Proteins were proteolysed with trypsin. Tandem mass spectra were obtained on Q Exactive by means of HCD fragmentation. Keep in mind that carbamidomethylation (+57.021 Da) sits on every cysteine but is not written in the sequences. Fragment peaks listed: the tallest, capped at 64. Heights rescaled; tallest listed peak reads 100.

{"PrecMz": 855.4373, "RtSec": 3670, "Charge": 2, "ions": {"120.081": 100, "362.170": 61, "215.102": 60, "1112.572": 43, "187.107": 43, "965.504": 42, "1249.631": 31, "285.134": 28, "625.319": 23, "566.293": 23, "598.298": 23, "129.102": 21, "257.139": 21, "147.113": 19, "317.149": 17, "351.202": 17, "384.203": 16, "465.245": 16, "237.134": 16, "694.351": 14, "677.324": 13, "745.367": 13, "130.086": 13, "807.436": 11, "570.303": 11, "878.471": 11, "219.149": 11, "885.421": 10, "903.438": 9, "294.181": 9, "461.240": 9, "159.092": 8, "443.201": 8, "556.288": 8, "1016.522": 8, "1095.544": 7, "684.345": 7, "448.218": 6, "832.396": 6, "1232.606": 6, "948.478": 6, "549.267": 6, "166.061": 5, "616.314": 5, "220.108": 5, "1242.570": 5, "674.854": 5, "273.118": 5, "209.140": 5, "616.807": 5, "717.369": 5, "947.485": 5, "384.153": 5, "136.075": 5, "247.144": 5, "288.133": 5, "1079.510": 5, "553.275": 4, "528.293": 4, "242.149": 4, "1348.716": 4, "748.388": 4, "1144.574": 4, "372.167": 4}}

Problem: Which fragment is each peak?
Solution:
m/z 147.113: y1
m/z 294.181: y2
m/z 351.202: y3
m/z 465.245: y4
m/z 566.293: y5
m/z 694.351: y6
m/z 807.436: y7
m/z 878.471: y8
m/z 965.504: y9
m/z 1112.572: y10
m/z 1249.631: y11
m/z 625.319: y11(2+)
m/z 674.854: y12(2+)
m/z 748.388: y13(2+)
m/z 215.102: b2
m/z 362.170: b3
m/z 461.240: b4
m/z 598.298: b5
m/z 745.367: b6
m/z 832.396: b7
m/z 903.438: b8
m/z 1016.522: b9
m/z 1144.574: b10
m/z 129.102: y1-H2O
m/z 130.086: y1-NH3
m/z 448.218: y4-NH3
m/z 549.267: y5-NH3
m/z 677.324: y6-NH3
m/z 947.485: y9-H2O
m/z 948.478: y9-NH3
m/z 1095.544: y10-NH3
m/z 1232.606: y11-NH3
m/z 616.314: y11-H2O(2+)
m/z 616.807: y11-NH3(2+)
m/z 885.421: b8-H2O
m/z 187.107: a2
m/z 570.303: a5
m/z 717.369: a6
m/z 209.140: internal VH-CO
m/z 219.149: internal VF-CO
m/z 237.134: internal VH
m/z 242.149: internal IQ
m/z 247.144: internal VF
m/z 257.139: internal HF-CO
m/z 273.118: internal TNG
m/z 285.134: internal HF
m/z 372.167: internal HFS
m/z 384.203: internal FVH
m/z 443.201: internal HFSA
m/z 120.081: Imm-F

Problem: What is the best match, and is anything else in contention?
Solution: DVFVHFSAIQTNGFK 99%

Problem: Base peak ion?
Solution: Peak m/z 120.081 -> Imm-F: the immonium ion of phenylalanine.

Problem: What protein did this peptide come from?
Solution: Cold shock-like protein CspE (cspE, P0A974), residues 28 to 42.

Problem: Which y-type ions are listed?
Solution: y1, y2, y3, y4, y5, y6, y7, y8, y9, y10, y11, y12 and y13.

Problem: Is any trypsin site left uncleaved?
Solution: The peptide contains none.